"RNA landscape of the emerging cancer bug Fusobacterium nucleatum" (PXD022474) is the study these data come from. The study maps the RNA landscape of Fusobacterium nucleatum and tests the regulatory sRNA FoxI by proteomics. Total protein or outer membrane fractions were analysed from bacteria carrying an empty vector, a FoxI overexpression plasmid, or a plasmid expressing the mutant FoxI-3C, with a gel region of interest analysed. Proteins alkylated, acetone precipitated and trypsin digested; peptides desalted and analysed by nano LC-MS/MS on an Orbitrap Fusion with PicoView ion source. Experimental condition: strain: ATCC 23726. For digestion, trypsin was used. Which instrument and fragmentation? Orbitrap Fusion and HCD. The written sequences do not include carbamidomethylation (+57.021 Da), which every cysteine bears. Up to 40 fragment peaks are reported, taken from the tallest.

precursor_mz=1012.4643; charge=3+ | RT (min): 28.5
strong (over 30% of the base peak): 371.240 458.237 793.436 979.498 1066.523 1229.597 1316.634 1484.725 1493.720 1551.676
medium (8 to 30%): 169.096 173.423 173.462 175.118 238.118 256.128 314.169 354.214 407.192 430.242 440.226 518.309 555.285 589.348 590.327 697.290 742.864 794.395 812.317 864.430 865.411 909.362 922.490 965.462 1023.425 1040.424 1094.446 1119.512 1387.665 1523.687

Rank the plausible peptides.
KGGGSAPPPDTGGGDDGGAPASYSGEGFAFPVR, probability 99%

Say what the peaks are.
175.118 y1; 371.240 y3; 518.309 y4; 589.348 y5; 793.436 y7; 922.490 y8; 979.498 y9; 1066.523 y10; 1229.597 y11; 1316.634 y12; 1387.665 y13; 1484.725 y14; 742.864 y14(2+); 458.237 b6; 555.285 b7; 864.430 b10; 965.462 b11; 1551.676 b19; 354.214 y3-NH3; 169.096 b2-NH3; 440.226 b6-H2O; 1119.512 b14-NH3; 430.242 a6; 238.118 int(SAP-H2O); 256.128 int(SAP); 407.192 int(PPPD)